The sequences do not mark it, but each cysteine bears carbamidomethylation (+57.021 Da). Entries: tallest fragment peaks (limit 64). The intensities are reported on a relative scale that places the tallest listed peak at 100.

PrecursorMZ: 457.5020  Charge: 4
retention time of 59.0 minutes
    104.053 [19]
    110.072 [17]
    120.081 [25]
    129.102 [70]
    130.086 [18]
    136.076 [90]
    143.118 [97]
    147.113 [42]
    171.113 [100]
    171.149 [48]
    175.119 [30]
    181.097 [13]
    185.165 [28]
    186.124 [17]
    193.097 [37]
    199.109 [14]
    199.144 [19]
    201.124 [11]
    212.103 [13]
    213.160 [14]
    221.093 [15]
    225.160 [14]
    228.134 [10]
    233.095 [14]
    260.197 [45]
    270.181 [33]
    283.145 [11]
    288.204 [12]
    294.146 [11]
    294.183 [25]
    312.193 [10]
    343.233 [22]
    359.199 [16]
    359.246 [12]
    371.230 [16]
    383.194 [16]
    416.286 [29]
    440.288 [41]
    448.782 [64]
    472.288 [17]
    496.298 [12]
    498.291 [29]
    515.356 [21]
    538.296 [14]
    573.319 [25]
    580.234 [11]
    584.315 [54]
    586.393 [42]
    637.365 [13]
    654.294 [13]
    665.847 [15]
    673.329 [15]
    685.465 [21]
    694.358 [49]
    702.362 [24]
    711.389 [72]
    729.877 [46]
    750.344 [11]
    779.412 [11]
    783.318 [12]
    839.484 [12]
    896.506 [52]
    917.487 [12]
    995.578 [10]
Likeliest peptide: VAVVAGYGDVGKGSAHALR
Confidence in the match: 0.99
Lower-ranked matches: none in contention
Modifications: none | Monoisotopic mass: 1825.9799 Da | Intensity explained: 53% | Backbone bonds with an ion: 13 of 18 | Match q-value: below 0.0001 | From protein: Adenosylhomocysteinase (DPMN_193102, A0A9D3Y3L3) | Precursor neutral mass: 1825.979 Da
Matched peaks:
175.119 → y1
288.204 → y2
496.298 → y4
711.389 → y7
839.484 → y8
896.506 → y9
995.578 → y10
498.291 → y10²⁺
584.315 → y12²⁺
665.847 → y13²⁺
694.358 → y14²⁺
729.877 → y15²⁺
779.412 → y16²⁺
171.113 → b2
270.181 → b3
440.288 → b5
143.118 → a2
171.149 → internal-VV-CO
186.124 → internal-GK
193.097 → internal-GY-CO
199.144 → internal-VV
221.093 → internal-GY
228.134 → internal-VAG
110.072 → Imm-H
136.076 → Imm-Y

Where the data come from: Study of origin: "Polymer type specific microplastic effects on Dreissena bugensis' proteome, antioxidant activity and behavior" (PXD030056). The sample is from Dreissena rostriformis bugensis. Sample conditions: material: digestive gland. Enzymatic digestion was performed using trypsin. The mass spectrometer was Q Exactive HF-X.